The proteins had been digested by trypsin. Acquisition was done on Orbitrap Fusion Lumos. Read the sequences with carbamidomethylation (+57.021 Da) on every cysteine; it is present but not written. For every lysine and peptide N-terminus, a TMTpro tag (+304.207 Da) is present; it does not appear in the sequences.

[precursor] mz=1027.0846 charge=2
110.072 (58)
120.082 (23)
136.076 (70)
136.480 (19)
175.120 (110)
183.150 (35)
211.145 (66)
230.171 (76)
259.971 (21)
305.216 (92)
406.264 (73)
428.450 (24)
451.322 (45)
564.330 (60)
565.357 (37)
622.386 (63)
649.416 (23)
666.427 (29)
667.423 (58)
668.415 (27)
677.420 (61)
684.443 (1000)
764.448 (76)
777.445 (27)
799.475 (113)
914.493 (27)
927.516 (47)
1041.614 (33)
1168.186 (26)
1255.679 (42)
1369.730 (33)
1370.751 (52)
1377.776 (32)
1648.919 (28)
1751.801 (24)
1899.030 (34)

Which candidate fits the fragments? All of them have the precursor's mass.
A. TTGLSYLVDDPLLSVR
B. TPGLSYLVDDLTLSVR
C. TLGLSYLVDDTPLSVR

The answer is A. The counts of b and y ions that match are 10 for A, 2 for B and 2 for C.

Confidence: 99%
Marked peaks: {"imm Y": 136.076, "y1": 175.120, "internal PL-CO": 183.150, "internal PL": 211.145, "whole tag": 305.216, "b1": 406.264, "b3": 564.330, "y6-H2O": 666.427, "y6-NH3": 667.423, "b4": 677.420, "y6": 684.443, "b5": 764.448, "y7": 799.475, "y8": 914.493, "b6": 927.516, "b10": 1369.730}